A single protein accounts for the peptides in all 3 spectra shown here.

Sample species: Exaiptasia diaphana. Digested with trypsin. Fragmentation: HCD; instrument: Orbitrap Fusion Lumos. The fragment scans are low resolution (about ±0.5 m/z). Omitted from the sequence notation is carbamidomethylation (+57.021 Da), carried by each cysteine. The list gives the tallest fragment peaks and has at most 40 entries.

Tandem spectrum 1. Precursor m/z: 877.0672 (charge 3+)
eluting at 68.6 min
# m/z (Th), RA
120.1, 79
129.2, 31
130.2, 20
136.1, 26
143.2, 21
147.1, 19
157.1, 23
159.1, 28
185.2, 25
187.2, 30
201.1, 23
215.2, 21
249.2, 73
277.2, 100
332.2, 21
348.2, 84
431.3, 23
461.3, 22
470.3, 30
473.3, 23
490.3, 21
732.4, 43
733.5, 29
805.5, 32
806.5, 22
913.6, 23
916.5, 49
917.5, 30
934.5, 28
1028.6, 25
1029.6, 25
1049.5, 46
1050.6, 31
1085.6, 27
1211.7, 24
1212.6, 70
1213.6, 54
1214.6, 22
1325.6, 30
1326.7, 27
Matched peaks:
120.1 immonium F
129.2 y1-H2O
136.1 immonium Y
147.1 y1
159.1 immonium W
249.2 a2
277.2 b2
348.2 b3
461.3 b4
473.3 y4-NH3
490.3 y4
805.5 y7
913.6 y15^2
916.5 y8-H2O
917.5 y8-H2O isotope
934.5 y8
1028.6 y17^2
1049.5 y9
1050.6 y9 isotope
1212.6 y10
1213.6 y10 isotope
1325.6 y11
1326.7 y11 isotope
Potential peptides:
1. FEAILDDAENWLYDEGEEQSKK [0.99]

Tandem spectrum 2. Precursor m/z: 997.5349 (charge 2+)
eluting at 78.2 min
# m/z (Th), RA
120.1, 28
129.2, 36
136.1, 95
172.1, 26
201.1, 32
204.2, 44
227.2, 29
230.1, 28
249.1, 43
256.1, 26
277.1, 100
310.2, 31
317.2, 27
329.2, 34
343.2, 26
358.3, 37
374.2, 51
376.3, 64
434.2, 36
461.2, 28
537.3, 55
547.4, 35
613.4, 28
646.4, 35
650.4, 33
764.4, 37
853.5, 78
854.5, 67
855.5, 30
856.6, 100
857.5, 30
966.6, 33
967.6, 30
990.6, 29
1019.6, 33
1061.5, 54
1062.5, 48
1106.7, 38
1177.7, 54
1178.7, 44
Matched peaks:
120.1 immonium F
129.2 y1-H2O
136.1 immonium Y
249.1 a2
277.1 b2
358.3 b3-H2O
376.3 b3
434.2 y3
547.4 y4
646.4 y5
856.6 y7
857.5 y7 isotope
1019.6 y8
1106.7 y9
1177.7 y10
1178.7 y10 isotope
Potential peptides:
1. EFVVNDIASYPIVLTWK [0.99]

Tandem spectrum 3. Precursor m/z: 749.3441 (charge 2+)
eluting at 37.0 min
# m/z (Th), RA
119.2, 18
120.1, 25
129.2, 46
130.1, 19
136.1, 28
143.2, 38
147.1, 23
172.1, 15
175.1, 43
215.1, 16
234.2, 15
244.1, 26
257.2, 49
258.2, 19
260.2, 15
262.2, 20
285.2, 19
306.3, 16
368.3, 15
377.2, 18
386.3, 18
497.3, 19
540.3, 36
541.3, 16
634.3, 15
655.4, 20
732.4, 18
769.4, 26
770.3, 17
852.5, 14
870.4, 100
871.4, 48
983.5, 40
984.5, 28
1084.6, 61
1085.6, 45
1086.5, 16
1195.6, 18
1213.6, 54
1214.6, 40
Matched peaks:
136.1 immonium Y
172.1 b3
175.1 y1
257.2 a4
285.2 b4
377.2 y3
386.3 a5
497.3 b6-H2O
540.3 y4
541.3 y4 isotope
655.4 y5
769.4 y6
852.5 y7-H2O
870.4 y7
871.4 y7 isotope
983.5 y8
984.5 y8 isotope
1084.6 y9
1085.6 y9 isotope
1195.6 y10-H2O
1213.6 y10
1214.6 y10 isotope
Potential peptides:
1. GGGIETITNDYSDR [0.99]

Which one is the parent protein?
Heat shock 70 kDa protein 4-like (A0A913XJ67).

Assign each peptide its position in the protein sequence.
GGGIETITNDYSDR (20-33), EFVVNDIASYPIVLTWK (389-405), FEAILDDAENWLYDEGEEQSKK (656-677).

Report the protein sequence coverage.
They account for 53 of the protein's 848 residues (6%).